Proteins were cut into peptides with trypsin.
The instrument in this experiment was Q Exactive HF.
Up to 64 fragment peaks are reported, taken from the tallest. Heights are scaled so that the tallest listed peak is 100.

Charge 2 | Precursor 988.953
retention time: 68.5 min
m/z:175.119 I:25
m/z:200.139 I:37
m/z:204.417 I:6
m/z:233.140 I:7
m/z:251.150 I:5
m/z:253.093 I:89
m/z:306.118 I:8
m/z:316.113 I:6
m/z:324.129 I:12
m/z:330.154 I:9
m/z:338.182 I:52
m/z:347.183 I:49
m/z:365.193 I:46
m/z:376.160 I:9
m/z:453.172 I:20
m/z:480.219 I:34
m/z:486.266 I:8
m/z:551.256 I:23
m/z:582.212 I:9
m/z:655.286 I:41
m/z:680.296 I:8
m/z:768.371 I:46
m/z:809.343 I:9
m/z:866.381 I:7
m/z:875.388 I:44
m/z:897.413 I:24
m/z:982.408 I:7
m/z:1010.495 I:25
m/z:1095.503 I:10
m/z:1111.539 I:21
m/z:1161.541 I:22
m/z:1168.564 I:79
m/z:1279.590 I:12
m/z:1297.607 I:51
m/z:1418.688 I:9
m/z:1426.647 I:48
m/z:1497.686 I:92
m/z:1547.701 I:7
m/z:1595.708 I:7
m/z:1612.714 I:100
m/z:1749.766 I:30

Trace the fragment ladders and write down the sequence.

At charge 2+, a precursor m/z of 988.953 gives a neutral mass of 1975.891 Da.

y-ion ladder, read starting at the C-terminus, from H2O plus a proton (19.018):
y1 175.119: +156.101 = R
y2 338.182: +163.063 = Y
y(n) 655.286: +317.104 = possibly M + W (order not shown)
y(n) 768.371: +113.085 = L/I
y(n) 897.413: +129.042 = E
y(n) 1010.495: +113.082 = L/I
y(n) 1111.539: +101.044 = T
y(n) 1168.564: +57.025 = G
y(n) 1297.607: +129.043 = E
y(n) 1426.647: +129.040 = E
y(n) 1497.686: +71.039 = A
y(n) 1612.714: +115.028 = D
y(n) 1749.766: +137.052 = H
Spacing between the final y ion and MH+: 227.13 = possibly A + R, or L/I + N, or Q + V (order not shown)

Reading from the N-terminal end, the b series starts at a proton (1.007):
b(n) 365.193: +364.186 = a stretch of undetermined residues
b(n) 480.219: +115.026 = D
b(n) 551.256: +71.037 = A
b(n) 680.296: +129.040 = E
b(n) 809.343: +129.047 = E

Sequence with mass gaps: <227.13>HDAEEGTLEL<317.104>YR. L stands for leucine or isoleucine, which have the same mass.

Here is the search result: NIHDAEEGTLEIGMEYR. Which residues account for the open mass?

NI weighs 227.127, for the gap of 227.13.
GME weighs 317.105, for the gap of 317.104.
The peptide's calculated mass is 1975.895 Da.

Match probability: 99%
Ion assignments: 175.119 y1 | 338.182 y2 | 655.286 y5 | 768.371 y6 | 897.413 y7 | 1010.495 y8 | 1111.539 y9 | 1168.564 y10 | 1297.607 y11 | 1426.647 y12 | 1497.686 y13 | 1612.714 y14 | 1749.766 y15 | 875.388 y15++ | 365.193 b3 | 480.219 b4 | 551.256 b5 | 680.296 b6 | 809.343 b7 | 1279.590 y11-H2O | 347.183 b3-H2O | 200.139 a2 | 251.150 internal IH | 253.093 internal HD | 316.113 internal DAE | 324.129 internal HDA | 453.172 internal HDAE